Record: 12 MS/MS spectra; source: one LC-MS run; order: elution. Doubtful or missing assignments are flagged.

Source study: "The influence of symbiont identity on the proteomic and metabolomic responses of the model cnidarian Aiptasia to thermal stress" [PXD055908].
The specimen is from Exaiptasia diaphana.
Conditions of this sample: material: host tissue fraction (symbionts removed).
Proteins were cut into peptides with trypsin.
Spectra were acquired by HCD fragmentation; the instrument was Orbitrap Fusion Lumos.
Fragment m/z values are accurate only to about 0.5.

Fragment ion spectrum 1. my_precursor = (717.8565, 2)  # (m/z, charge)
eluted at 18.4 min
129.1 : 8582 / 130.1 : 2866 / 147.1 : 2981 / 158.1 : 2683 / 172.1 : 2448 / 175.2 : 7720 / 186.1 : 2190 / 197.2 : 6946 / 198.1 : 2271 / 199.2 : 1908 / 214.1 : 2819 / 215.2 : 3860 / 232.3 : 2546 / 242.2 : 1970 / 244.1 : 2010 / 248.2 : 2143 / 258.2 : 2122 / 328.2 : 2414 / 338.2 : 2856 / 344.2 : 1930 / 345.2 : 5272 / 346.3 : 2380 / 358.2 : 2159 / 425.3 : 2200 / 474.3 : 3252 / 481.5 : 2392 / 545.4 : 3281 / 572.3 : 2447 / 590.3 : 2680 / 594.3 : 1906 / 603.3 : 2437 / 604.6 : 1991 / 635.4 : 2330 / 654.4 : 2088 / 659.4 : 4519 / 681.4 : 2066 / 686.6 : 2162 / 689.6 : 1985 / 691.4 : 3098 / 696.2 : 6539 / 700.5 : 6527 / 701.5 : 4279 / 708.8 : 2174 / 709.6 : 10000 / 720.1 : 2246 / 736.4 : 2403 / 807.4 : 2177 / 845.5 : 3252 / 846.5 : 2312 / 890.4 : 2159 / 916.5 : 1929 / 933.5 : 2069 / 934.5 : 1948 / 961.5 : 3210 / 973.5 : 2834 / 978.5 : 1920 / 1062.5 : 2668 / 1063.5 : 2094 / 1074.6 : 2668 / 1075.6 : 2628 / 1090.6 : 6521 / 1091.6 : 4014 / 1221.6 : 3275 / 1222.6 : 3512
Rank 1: GRFTQE(cam)NAELGR
Certainty: moderate, 75%
Peak labels: 175.2: y1 | 186.1: a2 | 197.2: b2-NH3 | 214.1: b2 | 215.2: y2-NH3 | 232.3: y2 | 344.2: b3-NH3 | 345.2: y3 | 474.3: y4 | 481.5: b8^2 | 545.4: y5 | 572.3: b5-H2O | 590.3: b5 | 659.4: y6 | 689.6: y11^2 | 708.8: precursor-H2O^2 | 845.5: y7 | 890.4: b7 | 933.5: a8 | 961.5: b8 | 973.5: y8 | 1062.5: a9 | 1074.6: y9 | 1090.6: b9 | 1091.6: b9 isotope | 1221.6: y10

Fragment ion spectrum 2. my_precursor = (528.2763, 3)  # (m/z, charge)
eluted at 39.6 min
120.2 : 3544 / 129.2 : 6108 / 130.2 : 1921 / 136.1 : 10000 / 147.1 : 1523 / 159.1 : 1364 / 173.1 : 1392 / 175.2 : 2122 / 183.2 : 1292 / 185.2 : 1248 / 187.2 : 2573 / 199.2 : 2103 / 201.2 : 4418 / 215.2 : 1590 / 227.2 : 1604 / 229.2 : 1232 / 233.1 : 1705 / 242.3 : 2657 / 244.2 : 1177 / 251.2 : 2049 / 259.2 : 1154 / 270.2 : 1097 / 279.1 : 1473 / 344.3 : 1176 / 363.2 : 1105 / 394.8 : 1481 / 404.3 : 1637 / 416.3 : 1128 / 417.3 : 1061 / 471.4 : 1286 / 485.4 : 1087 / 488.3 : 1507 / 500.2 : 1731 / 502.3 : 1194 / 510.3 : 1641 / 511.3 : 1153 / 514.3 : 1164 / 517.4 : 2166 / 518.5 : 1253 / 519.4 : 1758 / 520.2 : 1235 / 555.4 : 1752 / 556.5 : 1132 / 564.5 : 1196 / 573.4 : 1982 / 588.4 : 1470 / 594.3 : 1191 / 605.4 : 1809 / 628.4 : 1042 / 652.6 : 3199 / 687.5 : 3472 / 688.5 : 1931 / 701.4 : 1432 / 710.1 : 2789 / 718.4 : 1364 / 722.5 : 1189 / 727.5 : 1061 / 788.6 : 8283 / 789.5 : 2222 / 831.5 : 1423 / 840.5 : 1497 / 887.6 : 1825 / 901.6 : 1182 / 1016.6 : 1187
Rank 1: YDGTEEVTGIITKR via the M+1 peak
Certainty: very strong, 99%
Mods: none; Bond coverage: 10 of 13
Peak labels: 136.1: imm(Y) | 175.2: y1 | 251.2: a2 | 259.2: y4^2 | 279.1: b2 | 344.3: y6^2 | 394.8: y7^2 | 404.3: y3 | 517.4: y4 | 573.4: y10^2 | 652.6: y12^2 | 687.5: y6 | 688.5: y6 isotope | 710.1: y13^2 | 788.6: y7 | 789.5: y7 isotope | 887.6: y8 | 1016.6: y9

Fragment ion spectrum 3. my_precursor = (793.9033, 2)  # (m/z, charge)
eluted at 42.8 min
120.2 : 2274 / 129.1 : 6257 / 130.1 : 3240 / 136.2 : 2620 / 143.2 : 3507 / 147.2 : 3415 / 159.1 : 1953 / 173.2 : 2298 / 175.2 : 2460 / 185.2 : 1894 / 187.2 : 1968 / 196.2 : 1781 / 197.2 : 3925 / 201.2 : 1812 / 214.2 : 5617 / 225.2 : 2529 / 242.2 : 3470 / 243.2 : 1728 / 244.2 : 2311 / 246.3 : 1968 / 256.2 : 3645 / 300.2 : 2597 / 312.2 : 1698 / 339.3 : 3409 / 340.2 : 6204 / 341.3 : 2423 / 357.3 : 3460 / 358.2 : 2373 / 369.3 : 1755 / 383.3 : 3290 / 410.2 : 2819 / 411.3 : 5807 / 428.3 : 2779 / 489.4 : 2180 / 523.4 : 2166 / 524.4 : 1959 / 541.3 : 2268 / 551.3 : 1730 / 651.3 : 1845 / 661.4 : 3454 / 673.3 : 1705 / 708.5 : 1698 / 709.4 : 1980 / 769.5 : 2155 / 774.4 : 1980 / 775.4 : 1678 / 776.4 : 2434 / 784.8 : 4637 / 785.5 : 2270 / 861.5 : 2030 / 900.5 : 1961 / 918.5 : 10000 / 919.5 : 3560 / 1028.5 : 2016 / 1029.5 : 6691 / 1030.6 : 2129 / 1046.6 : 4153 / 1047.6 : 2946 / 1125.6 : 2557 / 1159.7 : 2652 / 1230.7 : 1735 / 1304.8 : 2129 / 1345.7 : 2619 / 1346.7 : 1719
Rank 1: QLDALQGSLD(cam)NEVK
Certainty: moderate, 70%
Peak labels: 129.1: y1-H2O | 147.2: y1 | 214.2: a2 | 225.2: b2-NH3 | 242.2: b2 | 246.3: y2 | 339.3: b3-H2O | 340.2: b3-NH3 | 357.3: b3 | 410.2: b4-H2O | 411.3: b4-NH3 | 428.3: b4 | 489.4: y4 | 523.4: b5-H2O | 541.3: b5 | 651.3: b6-H2O | 661.4: y5 | 673.3: y12^2 | 708.5: b7-H2O | 709.4: b7-NH3 | 774.4: y6 | 784.8: precursor-H2O^2 | 861.5: y7 | 900.5: y8-H2O | 918.5: y8 | 919.5: y8 isotope | 1028.5: y9-H2O | 1029.5: y9-NH3 | 1030.6: y9-NH3 isotope | 1046.6: y9 | 1047.6: y9 isotope | 1159.7: y10 | 1230.7: y11 | 1345.7: y12 | 1346.7: y12 isotope

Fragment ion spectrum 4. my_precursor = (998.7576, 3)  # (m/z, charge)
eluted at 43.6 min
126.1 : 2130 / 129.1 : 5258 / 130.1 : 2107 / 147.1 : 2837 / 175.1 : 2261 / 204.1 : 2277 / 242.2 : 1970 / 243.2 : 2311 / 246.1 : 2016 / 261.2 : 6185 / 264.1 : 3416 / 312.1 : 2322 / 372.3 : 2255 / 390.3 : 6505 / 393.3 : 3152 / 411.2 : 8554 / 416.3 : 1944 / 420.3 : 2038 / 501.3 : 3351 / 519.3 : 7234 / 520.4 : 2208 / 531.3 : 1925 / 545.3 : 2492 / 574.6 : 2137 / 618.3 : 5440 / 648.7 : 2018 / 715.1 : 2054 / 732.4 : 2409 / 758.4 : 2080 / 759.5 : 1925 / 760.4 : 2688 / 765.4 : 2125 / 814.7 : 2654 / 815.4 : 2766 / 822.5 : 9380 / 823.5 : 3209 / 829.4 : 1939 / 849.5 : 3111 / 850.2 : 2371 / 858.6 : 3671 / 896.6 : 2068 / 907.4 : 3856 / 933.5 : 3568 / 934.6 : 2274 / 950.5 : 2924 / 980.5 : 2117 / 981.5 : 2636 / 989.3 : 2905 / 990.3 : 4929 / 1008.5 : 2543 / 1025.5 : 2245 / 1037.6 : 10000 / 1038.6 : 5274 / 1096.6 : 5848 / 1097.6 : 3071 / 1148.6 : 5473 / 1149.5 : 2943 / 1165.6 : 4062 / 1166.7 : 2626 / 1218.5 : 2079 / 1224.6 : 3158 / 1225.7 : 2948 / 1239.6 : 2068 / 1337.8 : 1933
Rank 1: SWHPDHFTC(cam)AGC(cam)GDSLQSQGFVEEGGK via the M+1 peak
Certainty: very strong, 99%
Mods: carbamidomethylation on C9 and carbamidomethylation on C12; Bond coverage: 21 of 26
Peak labels: 129.1: y1-H2O | 147.1: y1 | 204.1: y2 | 243.2: y3-H2O | 261.2: y3 | 312.1: b5^2 | 372.3: y4-H2O | 390.3: y4 | 411.2: b3 | 501.3: y5-H2O | 519.3: y5 | 520.4: y5 isotope | 618.3: y6 | 760.4: b6 | 765.4: y7 | 814.7: b14^2 | 822.5: y8 | 823.5: y8 isotope | 829.4: y23^3 | 849.5: y16^2 | 858.6: b15^2 | 907.4: b7 | 950.5: y9 | 980.5: a8 | 1008.5: b8 | 1037.6: y10 | 1038.6: y10 isotope | 1148.6: y11-NH3 | 1149.5: y11-NH3 isotope | 1165.6: y11 | 1166.7: y11 isotope | 1239.6: b10

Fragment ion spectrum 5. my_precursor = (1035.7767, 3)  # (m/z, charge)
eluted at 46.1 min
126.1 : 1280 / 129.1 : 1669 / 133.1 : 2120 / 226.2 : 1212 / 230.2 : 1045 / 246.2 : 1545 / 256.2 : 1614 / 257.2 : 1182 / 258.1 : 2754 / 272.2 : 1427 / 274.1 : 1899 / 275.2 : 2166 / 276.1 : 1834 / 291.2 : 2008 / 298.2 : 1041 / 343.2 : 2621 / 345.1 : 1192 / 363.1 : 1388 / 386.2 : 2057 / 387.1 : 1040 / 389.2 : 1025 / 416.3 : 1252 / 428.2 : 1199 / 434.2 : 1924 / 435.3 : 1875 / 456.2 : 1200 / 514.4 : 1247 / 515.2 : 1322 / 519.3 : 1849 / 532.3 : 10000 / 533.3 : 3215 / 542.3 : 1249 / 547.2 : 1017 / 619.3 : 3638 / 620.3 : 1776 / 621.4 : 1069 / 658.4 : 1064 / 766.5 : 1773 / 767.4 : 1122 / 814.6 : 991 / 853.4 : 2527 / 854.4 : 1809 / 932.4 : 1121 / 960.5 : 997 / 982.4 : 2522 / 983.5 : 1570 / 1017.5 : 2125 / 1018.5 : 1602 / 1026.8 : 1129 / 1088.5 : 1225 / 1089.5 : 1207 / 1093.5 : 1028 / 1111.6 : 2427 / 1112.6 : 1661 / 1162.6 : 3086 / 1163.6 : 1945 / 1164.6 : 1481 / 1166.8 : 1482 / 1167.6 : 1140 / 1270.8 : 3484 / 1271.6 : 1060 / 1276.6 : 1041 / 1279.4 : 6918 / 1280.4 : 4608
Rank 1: ASDC(cam)LPQC(cam)RPGTYSDN(deam)GLEESFSPC(cam)QK via the M+1 peak
Certainty: weak, 50%
Also possible: ASDC(cam)LPQC(cam)RPGTYSDNGLEESFSPC(cam)QK via the M+2 peak, very weak, 35%
The 1 Da shift has two readings: isotope or deamidation.
Peak labels for the first candidate: 129.1: y1-H2O | 246.2: a3 | 256.2: b3-H2O | 274.1: b3 | 275.2: y2 | 416.3: b4-H2O | 434.2: b4 | 435.3: y3 | 515.2: y4-NH3 | 519.3: a5 | 532.3: y4 | 533.3: y4 isotope | 547.2: b5 | 619.3: y5 | 620.3: y5 isotope | 766.5: y6 | 767.4: y6 isotope | 853.4: y7 | 932.4: b8 | 960.5: y17^2 | 982.4: y8 | 983.5: y8 isotope | 1088.5: b9 | 1093.5: y9-H2O | 1111.6: y9 | 1112.6: y9 isotope | 1270.8: y22-H2O^2 | 1279.4: y22^2

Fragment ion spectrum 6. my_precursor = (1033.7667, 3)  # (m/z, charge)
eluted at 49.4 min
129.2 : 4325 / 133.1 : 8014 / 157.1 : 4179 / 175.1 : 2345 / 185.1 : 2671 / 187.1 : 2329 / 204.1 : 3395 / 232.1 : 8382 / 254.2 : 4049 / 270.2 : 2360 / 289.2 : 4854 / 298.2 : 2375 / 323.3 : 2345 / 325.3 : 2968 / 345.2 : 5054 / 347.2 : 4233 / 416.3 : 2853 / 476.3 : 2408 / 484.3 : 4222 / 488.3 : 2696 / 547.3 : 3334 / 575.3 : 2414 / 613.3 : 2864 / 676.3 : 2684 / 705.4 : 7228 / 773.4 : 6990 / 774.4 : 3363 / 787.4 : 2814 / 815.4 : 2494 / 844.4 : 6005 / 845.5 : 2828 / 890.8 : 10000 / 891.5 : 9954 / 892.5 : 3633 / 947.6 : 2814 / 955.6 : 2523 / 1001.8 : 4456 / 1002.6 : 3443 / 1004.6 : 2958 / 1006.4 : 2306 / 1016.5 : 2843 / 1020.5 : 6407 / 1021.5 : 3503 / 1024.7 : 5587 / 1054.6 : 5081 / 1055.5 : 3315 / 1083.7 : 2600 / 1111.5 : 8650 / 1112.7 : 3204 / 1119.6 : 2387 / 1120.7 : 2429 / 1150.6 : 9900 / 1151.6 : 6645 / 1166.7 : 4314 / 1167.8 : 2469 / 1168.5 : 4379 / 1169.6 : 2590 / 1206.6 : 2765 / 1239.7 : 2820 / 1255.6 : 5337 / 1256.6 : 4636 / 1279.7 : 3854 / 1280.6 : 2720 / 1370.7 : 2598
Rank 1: ALC(cam)AGFEQGGVDAC(cam)QYDSGGPLAC(cam)EHDGR via the M+2 peak
Certainty: very strong, 98%
Mods: carbamidomethylation on C3, carbamidomethylation on C14 and carbamidomethylation on C24; Bond coverage: 17 of 28
Peak labels: 157.1: a2 or y1-H2O | 175.1: y1 | 185.1: b2 | 232.1: y2 | 345.2: b3 | 347.2: y3 | 416.3: b4 | 484.3: y4 | 613.3: y5 | 773.4: y6 | 774.4: y6 isotope | 844.4: y7 | 845.5: y7 isotope | 1004.6: y18^2 | 1054.6: y9 | 1055.5: y9 isotope | 1111.5: y10 | 1112.7: y10 isotope | 1168.5: y11 | 1169.6: y11 isotope | 1239.7: y23^2 | 1255.6: y12 | 1256.6: y12 isotope | 1370.7: y13

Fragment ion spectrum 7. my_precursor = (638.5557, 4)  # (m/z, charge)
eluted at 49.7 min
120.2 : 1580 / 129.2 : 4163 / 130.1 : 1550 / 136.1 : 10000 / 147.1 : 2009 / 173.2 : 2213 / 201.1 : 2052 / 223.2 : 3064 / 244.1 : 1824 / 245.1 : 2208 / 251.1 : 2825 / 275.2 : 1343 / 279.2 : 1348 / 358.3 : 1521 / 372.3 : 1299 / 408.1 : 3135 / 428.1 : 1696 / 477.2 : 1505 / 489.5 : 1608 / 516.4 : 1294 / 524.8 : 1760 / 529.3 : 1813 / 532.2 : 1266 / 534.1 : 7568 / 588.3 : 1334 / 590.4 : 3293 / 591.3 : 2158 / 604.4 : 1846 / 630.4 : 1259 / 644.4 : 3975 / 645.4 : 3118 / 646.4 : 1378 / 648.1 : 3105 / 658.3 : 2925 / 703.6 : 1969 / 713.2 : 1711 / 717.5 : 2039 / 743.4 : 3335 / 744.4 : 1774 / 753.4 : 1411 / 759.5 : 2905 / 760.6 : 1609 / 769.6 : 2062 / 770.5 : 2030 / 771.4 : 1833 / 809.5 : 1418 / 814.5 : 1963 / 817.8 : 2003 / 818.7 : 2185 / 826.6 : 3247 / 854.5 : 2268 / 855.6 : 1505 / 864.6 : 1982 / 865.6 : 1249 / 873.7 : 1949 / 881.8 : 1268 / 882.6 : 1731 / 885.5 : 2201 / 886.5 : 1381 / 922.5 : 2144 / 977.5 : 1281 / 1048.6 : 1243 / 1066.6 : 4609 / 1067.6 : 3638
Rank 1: YSYDELQNNEDLPDHLDLTKK via the M+1 peak
Certainty: very strong, 99%
Mods: none; Bond coverage: 14 of 20
Peak labels: 129.2: y1-H2O | 136.1: imm(Y) | 147.1: y1 | 223.2: a2 | 251.1: b2 | 275.2: y2 | 358.3: y3-H2O | 428.1: y7^2 | 489.5: y4 | 529.3: b4 | 534.1: y9^2 | 590.4: y10^2 | 604.4: y5 | 648.1: y11^2 | 658.3: b5 | 717.5: y6 | 753.4: b6-H2O | 769.6: y13^2 | 826.6: y14^2 | 854.5: y7 | 855.6: y7 isotope | 1048.6: y9-H2O | 1066.6: y9 | 1067.6: y9 isotope

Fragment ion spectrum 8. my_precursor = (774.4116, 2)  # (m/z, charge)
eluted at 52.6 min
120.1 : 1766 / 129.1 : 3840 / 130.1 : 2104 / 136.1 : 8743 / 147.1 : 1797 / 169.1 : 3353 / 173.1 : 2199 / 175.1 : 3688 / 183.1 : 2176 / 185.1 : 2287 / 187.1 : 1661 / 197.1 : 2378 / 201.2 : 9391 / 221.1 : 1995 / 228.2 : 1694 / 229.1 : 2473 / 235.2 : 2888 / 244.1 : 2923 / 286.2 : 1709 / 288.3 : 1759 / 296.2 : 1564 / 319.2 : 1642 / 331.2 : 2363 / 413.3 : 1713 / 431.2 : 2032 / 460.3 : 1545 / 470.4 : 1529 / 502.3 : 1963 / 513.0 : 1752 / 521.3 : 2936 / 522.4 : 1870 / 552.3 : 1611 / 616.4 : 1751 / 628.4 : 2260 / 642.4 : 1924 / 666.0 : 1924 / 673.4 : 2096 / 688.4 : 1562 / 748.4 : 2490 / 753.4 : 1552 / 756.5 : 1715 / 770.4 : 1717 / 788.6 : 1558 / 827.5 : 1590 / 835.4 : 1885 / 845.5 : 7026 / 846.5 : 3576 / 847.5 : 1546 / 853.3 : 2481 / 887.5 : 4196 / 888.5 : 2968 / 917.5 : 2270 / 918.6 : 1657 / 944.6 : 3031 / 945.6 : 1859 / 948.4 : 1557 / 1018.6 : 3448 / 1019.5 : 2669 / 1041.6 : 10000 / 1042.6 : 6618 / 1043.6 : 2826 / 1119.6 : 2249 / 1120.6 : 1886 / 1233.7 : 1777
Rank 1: ISLNTMTLNVESPK via the M+1 peak
Certainty: very strong, 99%
Mods: none; Bond coverage: 10 of 13
Peak labels: 129.1: y1-H2O | 147.1: y1 | 173.1: a2 | 183.1: b2-H2O | 201.2: b2 | 244.1: y2 | 286.2: a3 | 296.2: b3-H2O | 331.2: y3 | 460.3: y4 | 642.4: b6-H2O | 673.4: y6 | 887.5: y8 | 888.5: y8 isotope | 1018.6: y9 | 1019.5: y9 isotope | 1119.6: y10 | 1120.6: y10 isotope | 1233.7: y11

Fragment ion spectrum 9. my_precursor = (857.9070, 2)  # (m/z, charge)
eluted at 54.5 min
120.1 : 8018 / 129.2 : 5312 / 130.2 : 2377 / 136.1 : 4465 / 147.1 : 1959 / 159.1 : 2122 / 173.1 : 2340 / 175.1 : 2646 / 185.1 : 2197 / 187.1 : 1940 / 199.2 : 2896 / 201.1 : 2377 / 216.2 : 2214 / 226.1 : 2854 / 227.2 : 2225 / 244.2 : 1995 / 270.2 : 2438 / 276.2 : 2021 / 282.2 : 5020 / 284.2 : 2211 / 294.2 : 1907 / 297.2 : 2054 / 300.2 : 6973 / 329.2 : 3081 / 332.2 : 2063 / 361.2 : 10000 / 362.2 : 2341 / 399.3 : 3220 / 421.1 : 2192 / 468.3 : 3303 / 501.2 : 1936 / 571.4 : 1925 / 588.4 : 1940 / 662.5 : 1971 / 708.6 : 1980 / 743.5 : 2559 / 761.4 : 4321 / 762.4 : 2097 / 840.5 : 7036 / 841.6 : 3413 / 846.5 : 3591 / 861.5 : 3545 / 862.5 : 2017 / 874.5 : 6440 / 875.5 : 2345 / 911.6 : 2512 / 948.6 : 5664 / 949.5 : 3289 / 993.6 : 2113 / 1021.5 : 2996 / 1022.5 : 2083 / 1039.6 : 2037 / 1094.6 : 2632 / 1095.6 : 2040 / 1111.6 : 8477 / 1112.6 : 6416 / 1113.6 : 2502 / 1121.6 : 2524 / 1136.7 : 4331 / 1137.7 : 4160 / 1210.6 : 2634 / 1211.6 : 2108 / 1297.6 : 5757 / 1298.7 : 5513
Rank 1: DTTVSVYSGQSIDWR via the M+1 peak
Certainty: very strong, 99%
Mods: none; Bond coverage: 7 of 14
Peak labels: 136.1: imm(Y) | 159.1: imm(W) | 175.1: y1 | 199.2: b2-H2O | 300.2: b3-H2O | 361.2: y2 | 362.2: y2 isotope | 399.3: b4-H2O | 571.4: y4-H2O | 861.5: y7 | 862.5: y7 isotope | 948.6: y8 | 949.5: y8 isotope | 1021.5: b10-NH3 | 1022.5: b10-NH3 isotope | 1094.6: y9-NH3 | 1095.6: y9-NH3 isotope | 1111.6: y9 | 1112.6: y9 isotope | 1210.6: y10 | 1211.6: y10 isotope | 1297.6: y11 | 1298.7: y11 isotope

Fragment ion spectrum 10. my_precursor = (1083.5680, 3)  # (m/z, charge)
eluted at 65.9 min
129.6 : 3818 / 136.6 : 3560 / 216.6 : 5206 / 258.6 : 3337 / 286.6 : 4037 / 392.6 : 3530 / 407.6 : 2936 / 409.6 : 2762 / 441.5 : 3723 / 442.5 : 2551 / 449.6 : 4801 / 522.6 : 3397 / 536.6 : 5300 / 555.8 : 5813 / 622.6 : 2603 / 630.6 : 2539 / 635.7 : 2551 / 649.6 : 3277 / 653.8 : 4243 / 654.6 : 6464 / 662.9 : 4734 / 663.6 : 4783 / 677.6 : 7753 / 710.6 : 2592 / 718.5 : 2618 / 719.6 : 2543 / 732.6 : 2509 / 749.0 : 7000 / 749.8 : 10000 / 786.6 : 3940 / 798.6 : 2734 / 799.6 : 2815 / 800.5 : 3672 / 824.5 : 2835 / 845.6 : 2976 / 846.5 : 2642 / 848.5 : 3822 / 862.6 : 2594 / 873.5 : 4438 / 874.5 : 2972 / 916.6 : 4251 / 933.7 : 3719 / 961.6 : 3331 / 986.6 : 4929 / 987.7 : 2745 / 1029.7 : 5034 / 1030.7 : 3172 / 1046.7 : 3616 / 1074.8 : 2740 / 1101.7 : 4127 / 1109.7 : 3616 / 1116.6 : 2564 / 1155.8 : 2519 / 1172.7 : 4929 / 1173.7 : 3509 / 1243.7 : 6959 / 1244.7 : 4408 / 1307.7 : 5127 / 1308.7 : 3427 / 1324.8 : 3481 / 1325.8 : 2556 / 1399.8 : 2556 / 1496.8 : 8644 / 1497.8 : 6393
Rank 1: QSPLVSHLALYDIVNTPGVAADLSHISTNSK via the M+1 peak
Certainty: strong, 90%
Also possible: QSPLVSHLALYDIVN(deam)TPGVAADLSHISTNSK, very weak, 10%
The 1 Da shift has two readings: isotope or deamidation.
Mods: none; Bond coverage: 16 of 30
Peak labels for the first candidate: 449.6: y4 | 536.6: y5 | 622.6: y12^2 | 649.6: y6 | 662.9: b12^2 | 732.6: b7-NH3 | 749.0: y15^2 | 786.6: y7 | 799.6: y16^2 | 845.6: b8-NH3 | 862.6: b8 | 873.5: y8 | 874.5: y8 isotope | 933.7: b9 | 986.6: y9 | 987.7: y9 isotope | 1046.7: b10 | 1101.7: y10 | 1155.8: y11-NH3 | 1172.7: y11 | 1173.7: y11 isotope | 1243.7: y12 | 1244.7: y12 isotope | 1324.8: b12 | 1325.8: b12 isotope | 1399.8: y14 | 1496.8: y15 | 1497.8: y15 isotope

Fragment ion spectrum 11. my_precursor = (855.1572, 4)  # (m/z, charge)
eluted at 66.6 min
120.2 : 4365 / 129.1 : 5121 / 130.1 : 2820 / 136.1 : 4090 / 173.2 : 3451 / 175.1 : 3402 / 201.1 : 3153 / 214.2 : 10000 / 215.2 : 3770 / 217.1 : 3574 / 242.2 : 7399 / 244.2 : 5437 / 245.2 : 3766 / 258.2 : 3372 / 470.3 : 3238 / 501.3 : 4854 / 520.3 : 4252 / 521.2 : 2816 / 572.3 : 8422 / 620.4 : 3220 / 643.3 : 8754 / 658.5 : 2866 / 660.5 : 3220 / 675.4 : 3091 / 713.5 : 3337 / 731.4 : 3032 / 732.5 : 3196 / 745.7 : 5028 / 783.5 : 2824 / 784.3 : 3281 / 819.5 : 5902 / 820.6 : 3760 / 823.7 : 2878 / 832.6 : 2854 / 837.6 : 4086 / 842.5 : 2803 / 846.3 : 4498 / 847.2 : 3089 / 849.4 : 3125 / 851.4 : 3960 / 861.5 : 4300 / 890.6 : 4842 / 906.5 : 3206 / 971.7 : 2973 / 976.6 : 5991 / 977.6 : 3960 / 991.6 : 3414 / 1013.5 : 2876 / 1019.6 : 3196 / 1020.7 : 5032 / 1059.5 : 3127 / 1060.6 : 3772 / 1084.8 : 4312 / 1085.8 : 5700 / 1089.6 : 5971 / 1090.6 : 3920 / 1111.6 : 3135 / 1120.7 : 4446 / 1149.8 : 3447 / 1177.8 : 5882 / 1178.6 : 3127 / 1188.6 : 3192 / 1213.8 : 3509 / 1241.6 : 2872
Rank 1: ARNELEQELDDLNDRLDEAGGATAAQMDLNK via the M+2 peak
Certainty: strong, 85%
Mods: none; Bond coverage: 9 of 30
Peak labels: 129.1: y1-H2O | 620.4: y5 | 713.5: b6 | 819.5: y7 | 820.6: y7 isotope | 890.6: y8 | 906.5: b15^2 | 991.6: y9 | 1020.7: b17^2 | 1120.7: b19^2 | 1177.8: b21^2

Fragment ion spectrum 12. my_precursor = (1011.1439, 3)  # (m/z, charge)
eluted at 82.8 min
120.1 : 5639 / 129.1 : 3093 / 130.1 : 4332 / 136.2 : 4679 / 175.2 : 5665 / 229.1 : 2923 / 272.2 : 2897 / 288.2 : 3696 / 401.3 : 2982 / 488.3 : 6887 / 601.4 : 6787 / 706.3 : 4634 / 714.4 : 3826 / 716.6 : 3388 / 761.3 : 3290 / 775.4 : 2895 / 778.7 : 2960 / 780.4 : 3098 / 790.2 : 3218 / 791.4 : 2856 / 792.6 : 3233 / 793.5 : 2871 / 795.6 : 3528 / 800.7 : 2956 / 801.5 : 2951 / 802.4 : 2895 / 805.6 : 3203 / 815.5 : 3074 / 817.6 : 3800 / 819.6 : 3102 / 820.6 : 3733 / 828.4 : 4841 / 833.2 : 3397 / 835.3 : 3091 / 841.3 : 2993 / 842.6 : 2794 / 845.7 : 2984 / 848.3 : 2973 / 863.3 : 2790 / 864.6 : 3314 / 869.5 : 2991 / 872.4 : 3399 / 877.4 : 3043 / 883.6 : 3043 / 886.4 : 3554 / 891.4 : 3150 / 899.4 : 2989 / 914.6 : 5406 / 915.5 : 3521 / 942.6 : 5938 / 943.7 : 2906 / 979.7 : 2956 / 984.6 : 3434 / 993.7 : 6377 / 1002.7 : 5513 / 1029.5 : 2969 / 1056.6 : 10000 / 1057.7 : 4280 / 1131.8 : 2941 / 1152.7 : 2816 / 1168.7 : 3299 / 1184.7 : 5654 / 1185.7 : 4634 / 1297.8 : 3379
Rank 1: GC(cam)SYFYSYPATC(cam)EFLQNNNLLSIIR via the M+1 peak
Certainty: very strong, 98%
Mods: carbamidomethylation on C2 and carbamidomethylation on C12; Bond coverage: 10 of 24
Peak labels: 120.1: imm(F) | 136.2: imm(Y) | 175.2: y1 | 288.2: y2 | 401.3: y3 | 488.3: y4 | 601.4: y5 | 714.4: y6 | 848.3: b7-NH3 | 942.6: y8 | 943.7: y8 isotope | 1056.6: y9 | 1057.7: y9 isotope | 1184.7: y10 | 1185.7: y10 isotope | 1297.8: y11